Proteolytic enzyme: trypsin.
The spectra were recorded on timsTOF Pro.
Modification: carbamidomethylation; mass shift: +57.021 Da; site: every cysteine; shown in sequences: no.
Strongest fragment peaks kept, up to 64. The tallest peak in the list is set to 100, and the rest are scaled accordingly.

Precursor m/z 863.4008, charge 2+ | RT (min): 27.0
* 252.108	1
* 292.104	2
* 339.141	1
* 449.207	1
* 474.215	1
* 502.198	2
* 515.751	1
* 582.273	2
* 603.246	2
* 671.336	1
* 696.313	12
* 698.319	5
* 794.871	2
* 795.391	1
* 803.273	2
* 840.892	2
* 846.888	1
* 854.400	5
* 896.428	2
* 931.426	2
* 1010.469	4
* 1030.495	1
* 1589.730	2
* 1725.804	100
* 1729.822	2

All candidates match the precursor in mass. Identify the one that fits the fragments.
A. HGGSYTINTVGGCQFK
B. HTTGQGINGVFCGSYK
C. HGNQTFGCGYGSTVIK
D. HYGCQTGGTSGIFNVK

Option A. The b and y ion matches total 13 for A, 2 for B, 1 for C and 1 for D.

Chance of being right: 99%
Fragment assignments:
ion	m/z
parent	1725.80
y6	696.31
parent-H2O++	854.40
b7-H2O	698.32
y9	1010.47
b5	502.20
y4	582.27
b9	931.43
y8	896.43
y15++	794.87
b6	603.25
y7	795.39
b3	252.11
b10	1030.50
b4	339.14
b10++	515.75